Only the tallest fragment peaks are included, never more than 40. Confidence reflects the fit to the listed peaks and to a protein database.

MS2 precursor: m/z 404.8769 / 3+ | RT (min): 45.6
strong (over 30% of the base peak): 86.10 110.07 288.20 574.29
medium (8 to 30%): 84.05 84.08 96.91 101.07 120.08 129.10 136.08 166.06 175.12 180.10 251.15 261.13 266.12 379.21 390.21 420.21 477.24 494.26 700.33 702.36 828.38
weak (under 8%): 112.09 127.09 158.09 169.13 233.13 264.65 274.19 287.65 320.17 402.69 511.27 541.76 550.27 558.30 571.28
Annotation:
m/z 86.10: imm L/I
m/z 574.29: y6+
m/z 110.07: imm H
m/z 477.24: y5+
m/z 175.12: y1+
m/z 84.05: imm Q-NH3
m/z 101.07: imm Q
m/z 390.21: y4+
m/z 251.15: IH internal
m/z 702.36: y7+
m/z 266.12: HQ internal
m/z 420.21: y8++
m/z 261.13: b2+
m/z 379.21: IHQ internal
m/z 511.27: b4+
m/z 158.09: y1-NH3+
m/z 233.13: a2+
m/z 287.65: y6++
m/z 541.76: y10-NH3++
m/z 112.09: imm R-NH3
m/z 550.27: y10++
m/z 320.17: b5++
Best candidate: IM[Oxidation]IHQPSGGTR (prob. 99%)
Modifications: oxidation on M2
Calculated monoisotopic mass: 1211.6081 Da
Error: +0.6 ppm
Bonds covered: 8 of 10
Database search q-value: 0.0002
Source protein: ATP-dependent Clp protease proteolytic subunit (clpP, K9VGM9)
Residues: 123-133
Precursor neutral mass: 1211.609 Da

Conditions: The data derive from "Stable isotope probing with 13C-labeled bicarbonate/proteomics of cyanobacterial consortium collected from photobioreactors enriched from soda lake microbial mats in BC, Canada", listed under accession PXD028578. Derived from Phormidium sp. OSCR. The sample: material: cell pellet; treatment: 13C-bicarbonate (2% 13C); setting: stirred photobioreactor, 16:8 h light:dark. Digestion: trypsin. Mass spectrometer: Q Exactive. Fragmentation method: HCD.